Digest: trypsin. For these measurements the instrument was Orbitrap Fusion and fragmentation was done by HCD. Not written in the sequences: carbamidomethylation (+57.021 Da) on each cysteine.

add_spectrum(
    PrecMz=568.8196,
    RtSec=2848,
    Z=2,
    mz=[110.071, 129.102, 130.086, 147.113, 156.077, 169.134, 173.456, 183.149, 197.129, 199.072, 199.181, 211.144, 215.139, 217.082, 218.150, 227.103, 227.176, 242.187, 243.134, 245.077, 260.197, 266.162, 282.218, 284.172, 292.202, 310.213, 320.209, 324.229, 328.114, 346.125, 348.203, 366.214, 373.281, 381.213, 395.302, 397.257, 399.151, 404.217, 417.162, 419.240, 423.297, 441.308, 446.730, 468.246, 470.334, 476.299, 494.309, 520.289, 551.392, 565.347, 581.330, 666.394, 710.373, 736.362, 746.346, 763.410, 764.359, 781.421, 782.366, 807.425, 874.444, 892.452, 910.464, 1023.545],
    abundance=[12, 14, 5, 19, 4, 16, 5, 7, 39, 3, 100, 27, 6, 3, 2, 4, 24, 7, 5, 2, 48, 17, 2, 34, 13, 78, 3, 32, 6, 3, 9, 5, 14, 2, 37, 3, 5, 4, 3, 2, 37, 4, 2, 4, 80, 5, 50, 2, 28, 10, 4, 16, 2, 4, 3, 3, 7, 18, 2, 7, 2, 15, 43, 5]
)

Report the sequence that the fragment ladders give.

Neutral precursor mass: 1135.625 Da, from m/z 568.8196 at charge 2+.

y series, C-terminal residue first, counted from water plus a proton (19.018):
y1 147.113: +128.095 = K
y2 284.172: +137.059 = H
y3 397.257: +113.085 = L/I
y4 494.309: +97.052 = P
y5 565.347: +71.038 = A
y6 666.394: +101.047 = T
y7 781.421: +115.027 = D
y8 910.464: +129.043 = E
y9 1023.545: +113.081 = L/I
Beyond the last y ion, up to the whole peptide (MH+): 113.09 = L/I

So the match is LIEDTAPLHK, and its mass works out to 1135.624 Da. The ladders do not distinguish L from I.

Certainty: near certain, 99%
Annotated peaks: immonium H 110.071 | y1-H2O 129.102 | y1-NH3 130.086 | y1 147.113 | a2 199.181 | b2 227.176 | y2-H2O 266.162 | y2 284.172 | int(EDT-H2O) 328.114 | int(EDT) 346.125 | int(PLH) 348.203 | y3 397.257 | int(EDTA) 417.162 | int(APLH) 419.240 | y8-H2O^2 446.730 | y4-H2O 476.299 | y4 494.309 | y5 565.347 | y6 666.394 | y7-H2O 763.410 | y7 781.421 | y8-H2O 892.452 | y8 910.464 | y9 1023.545